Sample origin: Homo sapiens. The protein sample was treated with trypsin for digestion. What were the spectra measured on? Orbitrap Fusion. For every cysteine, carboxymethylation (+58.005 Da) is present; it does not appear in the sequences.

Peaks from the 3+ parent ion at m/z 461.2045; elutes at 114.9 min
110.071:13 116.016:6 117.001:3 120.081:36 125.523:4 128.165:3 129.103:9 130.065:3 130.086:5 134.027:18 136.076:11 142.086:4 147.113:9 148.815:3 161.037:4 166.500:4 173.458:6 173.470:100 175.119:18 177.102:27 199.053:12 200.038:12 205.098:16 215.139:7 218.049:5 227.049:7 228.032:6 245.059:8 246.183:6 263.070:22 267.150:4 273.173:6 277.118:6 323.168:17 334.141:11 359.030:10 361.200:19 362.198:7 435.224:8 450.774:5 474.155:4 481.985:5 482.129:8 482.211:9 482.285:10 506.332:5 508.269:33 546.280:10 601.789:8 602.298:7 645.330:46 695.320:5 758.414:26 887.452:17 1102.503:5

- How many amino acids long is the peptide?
  It has 10 residues.

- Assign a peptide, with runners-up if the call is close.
  CEGFELHFWR
Confidence in the match: 99%

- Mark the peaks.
  175.119 (y1+), 361.200 (y2+), 508.269 (y3+), 645.330 (y4+), 323.168 (y4++), 758.414 (y5+), 887.452 (y6+), 546.280 (y8++), 435.224 (y6-H2O++), 601.789 (y9-H2O++), 134.027 (a1+), 263.070 (a2+), 177.102 (int. GF-CO), 205.098 (int. GF), 277.118 (int. FE), 334.141 (int. EGF), 110.071 (H immonium), 120.081 (F immonium)

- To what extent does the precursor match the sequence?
  Calculated m/z: 461.2046; error: -0.3 ppm.

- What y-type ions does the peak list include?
  y1, y2, y3, y4, y5, y6 and y8.